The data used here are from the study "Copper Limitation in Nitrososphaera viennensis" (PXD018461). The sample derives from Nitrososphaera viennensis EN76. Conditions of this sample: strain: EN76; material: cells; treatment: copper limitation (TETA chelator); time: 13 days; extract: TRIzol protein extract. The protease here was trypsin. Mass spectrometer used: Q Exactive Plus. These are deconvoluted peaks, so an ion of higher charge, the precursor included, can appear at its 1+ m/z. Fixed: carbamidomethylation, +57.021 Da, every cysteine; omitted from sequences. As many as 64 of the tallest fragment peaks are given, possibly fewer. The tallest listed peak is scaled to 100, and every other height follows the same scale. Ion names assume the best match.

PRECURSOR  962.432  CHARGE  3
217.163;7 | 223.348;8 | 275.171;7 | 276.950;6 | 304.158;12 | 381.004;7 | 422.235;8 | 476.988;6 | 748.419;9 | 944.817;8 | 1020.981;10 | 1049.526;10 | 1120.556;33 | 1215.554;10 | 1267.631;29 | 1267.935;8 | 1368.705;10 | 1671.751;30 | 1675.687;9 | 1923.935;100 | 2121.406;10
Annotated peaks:
275.171,y2 +QK
422.235,y3 +F
1671.751,b16
Top hit: GGSSNKDEAPSEREQVPNYSDSEFQK (low, 60%)
Measured neutral mass: 2884.274 Da